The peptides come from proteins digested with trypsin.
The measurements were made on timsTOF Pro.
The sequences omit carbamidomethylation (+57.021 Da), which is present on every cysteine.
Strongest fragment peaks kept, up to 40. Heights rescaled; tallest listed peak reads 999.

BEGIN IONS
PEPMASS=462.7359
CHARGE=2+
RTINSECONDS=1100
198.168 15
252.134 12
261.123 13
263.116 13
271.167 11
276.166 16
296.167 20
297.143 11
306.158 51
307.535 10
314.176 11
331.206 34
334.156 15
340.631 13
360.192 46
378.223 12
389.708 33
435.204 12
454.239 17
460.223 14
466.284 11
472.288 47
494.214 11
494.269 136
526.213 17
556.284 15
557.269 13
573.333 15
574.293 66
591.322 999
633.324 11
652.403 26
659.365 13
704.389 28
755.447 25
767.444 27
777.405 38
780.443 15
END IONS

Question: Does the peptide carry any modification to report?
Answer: No, there is none to report.

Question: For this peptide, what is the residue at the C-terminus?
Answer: Arginine (R).

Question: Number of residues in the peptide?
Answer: 7 residues long.

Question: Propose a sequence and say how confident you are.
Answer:
1) FWPYVGR, highly likely

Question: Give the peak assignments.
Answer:
- int(PY), 261.123
- y5^2, 296.167
- a2, 306.158
- y3, 331.206
- b2, 334.156
- int(PYV), 360.192
- y4, 494.269
- y5-NH3, 574.293
- y5, 591.322
- y6, 777.405

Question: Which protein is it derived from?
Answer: Glycine dehydrogenase (decarboxylating) (gcvP, B2UNH4), residues 916 to 922.

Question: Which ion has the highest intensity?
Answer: Identity of m/z 591.322: y5 - the last 5 residues (PYVGR), charge 1+.